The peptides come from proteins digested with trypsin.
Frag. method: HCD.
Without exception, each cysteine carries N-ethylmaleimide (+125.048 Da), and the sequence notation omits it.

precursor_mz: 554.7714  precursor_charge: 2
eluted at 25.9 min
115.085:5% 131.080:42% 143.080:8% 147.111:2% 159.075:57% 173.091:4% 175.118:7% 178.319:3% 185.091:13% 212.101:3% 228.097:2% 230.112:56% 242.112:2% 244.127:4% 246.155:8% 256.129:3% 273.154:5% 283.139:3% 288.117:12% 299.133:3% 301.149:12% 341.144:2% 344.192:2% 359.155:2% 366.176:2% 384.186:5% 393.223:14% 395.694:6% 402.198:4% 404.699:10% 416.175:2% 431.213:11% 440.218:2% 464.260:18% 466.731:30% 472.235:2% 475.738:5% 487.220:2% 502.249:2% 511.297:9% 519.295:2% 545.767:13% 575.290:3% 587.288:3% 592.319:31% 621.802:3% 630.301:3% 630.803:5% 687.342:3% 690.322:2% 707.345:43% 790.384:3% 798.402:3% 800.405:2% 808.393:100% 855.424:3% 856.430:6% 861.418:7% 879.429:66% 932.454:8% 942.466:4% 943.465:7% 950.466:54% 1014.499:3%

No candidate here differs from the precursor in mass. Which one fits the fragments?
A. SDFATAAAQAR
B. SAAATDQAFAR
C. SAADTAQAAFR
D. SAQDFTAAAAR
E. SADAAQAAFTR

Option B. Matched fragment ions of the b and y series: 2 for A, 16 for B, 10 for C, 5 for D and 5 for E.

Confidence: secure, 99%
Marked peaks:
ion	m/z
y7	808.393
y8	879.429
b2	159.075
b3	230.112
y9	950.466
y6	707.345
a2	131.080
y5	592.319
y9-H2O²⁺	466.731
y4	464.260
y3	393.223
precursor-H2O²⁺	545.767
b4	301.149
y8-H2O²⁺	431.213
y7²⁺	404.699
y2	246.155
y9-H2O	932.454
int AA	143.080
y8-H2O	861.418
y1	175.118
y7-H2O²⁺	395.694
b5-H2O	384.186
int AA-CO	115.085
a4	273.154
y9²⁺	475.738
b5	402.198
int AAT	244.127
int AT	173.091
b3-H2O	212.101
y5-NH3	575.290
y7-H2O	790.384
b4-H2O	283.139
y10-H2O²⁺	502.249
y8²⁺	440.218
int ATDQ	416.175
y6-NH3	690.322
int AATD	359.155
Likely also present: TGEISGTASGGDSAHALK/3 at m/z 553.60, with y1 147.111, b3 288.117, y8 798.402, y9 855.424, y10 942.466